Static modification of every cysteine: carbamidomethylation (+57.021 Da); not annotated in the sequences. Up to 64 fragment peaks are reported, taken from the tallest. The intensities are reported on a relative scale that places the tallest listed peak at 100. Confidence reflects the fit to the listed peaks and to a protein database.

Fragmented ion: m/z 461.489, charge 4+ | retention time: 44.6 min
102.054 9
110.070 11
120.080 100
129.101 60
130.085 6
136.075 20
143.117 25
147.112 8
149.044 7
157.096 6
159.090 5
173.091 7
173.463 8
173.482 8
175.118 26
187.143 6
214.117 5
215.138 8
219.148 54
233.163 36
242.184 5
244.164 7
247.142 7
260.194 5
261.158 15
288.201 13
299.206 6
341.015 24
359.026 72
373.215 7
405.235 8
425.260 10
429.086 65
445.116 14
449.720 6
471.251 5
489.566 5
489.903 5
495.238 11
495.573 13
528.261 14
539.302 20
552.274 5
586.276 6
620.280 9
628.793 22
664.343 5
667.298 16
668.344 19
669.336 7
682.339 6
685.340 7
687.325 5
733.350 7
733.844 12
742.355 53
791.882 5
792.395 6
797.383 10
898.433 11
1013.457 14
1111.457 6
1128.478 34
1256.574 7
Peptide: IFVGGIKDDTEENHLR
Probability: 0.99
Bonds covered: 13 of 15
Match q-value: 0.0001
Neutral mass: 1841.927 Da
Order taken from the database: I1-F2
Fragment ions: 102.054 is immonium E | 110.070 is immonium H | 120.080 is immonium F | 129.101 is internal VG-CO | 157.096 is internal VG | 175.118 is y1 | 214.117 is internal VGG | 219.148 is internal FV-CO | 233.163 is a2 | 242.184 is internal IK | 247.142 is internal FV | 261.158 is b2 | 288.201 is y2 | 299.206 is internal GIK | 425.260 is y3 | 449.720 is y7^2 | 495.238 is y13^3 | 495.573 is y13^3 isotope | 528.261 is y14^3 | 539.302 is y4 | 620.280 is y10-NH3^2 | 628.793 is y10^2 | 668.344 is y5 | 685.340 is y11^2 | 733.350 is y13-H2O^2 | 733.844 is y13-NH3^2 | 742.355 is y13^2 | 791.882 is y14^2 | 797.383 is y6 | 898.433 is y7 | 1013.457 is y8 | 1111.457 is y9-NH3 | 1128.478 is y9 | 1256.574 is y10

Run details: The sample derives from Labeo rohita. The sample: material: intestine tissue; treatment: vehicle (PBS injection); time: 48 hours post infection. The proteins were cleaved with trypsin. The peptide ions were fragmented by HCD; the mass spectrometer was Orbitrap Fusion.